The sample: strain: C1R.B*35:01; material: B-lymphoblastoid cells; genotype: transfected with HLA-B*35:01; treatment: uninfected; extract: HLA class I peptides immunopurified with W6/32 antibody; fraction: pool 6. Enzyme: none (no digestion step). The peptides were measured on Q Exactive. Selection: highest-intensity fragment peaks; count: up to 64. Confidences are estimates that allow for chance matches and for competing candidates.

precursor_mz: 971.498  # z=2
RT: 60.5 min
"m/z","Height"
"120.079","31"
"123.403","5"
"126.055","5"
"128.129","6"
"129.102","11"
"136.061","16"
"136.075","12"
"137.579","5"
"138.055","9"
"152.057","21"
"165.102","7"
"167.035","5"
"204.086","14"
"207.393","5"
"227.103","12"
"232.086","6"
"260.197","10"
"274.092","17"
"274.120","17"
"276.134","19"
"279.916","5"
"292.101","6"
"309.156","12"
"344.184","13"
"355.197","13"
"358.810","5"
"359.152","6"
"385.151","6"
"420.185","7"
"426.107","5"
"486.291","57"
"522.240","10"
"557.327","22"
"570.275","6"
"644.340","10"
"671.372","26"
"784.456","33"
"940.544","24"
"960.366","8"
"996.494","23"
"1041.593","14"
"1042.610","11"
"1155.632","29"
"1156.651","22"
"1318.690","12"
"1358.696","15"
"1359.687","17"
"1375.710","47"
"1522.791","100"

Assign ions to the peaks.
120.079 → imm. F
136.075 → imm. Y
227.103 → int PE
260.197 → y2
274.120 → b3-H2O
276.134 → int FQ
355.197 → int PEK
420.185 → b4
486.291 → y4
557.327 → y5
671.372 → y6
784.456 → y7
940.544 → y9
1041.593 → y10
1155.632 → y11
1318.690 → y12
1358.696 → y13-NH3
1359.687 → y13-NH3 M+1
1375.710 → y13
1522.791 → y14

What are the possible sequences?
GSFQFGYNTGVINAPEKI
Estimated probability: 99%

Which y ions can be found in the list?
y2, y4, y5, y6, y7, y9, y10, y11, y12, y13 and y14.

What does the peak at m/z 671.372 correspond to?
For m/z 671.372, the assignment is y6: the last 6 residues (NAPEKI), charge 1+.

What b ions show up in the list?
b4.